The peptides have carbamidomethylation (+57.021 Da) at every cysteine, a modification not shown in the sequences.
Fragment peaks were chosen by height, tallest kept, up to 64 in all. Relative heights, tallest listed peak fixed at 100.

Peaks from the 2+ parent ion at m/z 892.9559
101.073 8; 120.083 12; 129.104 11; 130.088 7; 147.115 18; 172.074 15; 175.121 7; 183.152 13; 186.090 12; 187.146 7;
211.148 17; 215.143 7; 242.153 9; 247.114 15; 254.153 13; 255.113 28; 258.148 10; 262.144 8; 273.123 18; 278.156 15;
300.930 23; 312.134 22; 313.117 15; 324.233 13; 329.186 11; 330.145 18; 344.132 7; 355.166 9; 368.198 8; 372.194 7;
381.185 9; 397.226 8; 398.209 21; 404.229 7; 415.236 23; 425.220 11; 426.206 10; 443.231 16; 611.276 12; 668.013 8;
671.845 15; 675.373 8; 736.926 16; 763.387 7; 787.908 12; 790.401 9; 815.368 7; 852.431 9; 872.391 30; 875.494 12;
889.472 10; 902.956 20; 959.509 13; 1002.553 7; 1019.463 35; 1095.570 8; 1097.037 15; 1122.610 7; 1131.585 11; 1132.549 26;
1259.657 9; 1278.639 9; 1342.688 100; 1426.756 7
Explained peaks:
147.115,y1
262.144,y2
611.276,y5
815.368,y7
872.391,y8
1019.463,y9
1132.549,y10
1342.688,y12
671.845,y12++
186.090,b2
273.123,b3
330.145,b4
443.231,b5
129.104,y1-H2O
130.088,y1-NH3
255.113,b3-H2O
312.134,b4-H2O
313.117,b4-NH3
425.220,b5-H2O
426.206,b5-NH3
415.236,a5
183.152,int(LP-CO)
211.148,int(LP)
258.148,int(SGL)
324.233,int(LPL)
372.194,int(NSGL)
120.083,Imm-F
Suggested sequence: ANSGLPLLFGGFSFDDK [0.99]
Calculated monoisotopic mass: 1783.8781 Da
Precursor error: +10.7 ppm
Cleavages seen: 11 of 16
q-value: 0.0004
Precursor neutral mass: 1783.897 Da

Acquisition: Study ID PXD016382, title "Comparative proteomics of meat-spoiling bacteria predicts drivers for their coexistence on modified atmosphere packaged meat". Sample details: material: bacterial cells; medium: meat simulation medium; time: exponential growth phase. enzyme=trypsin. Instrument and fragmentation method: Q Exactive HF-X, HCD.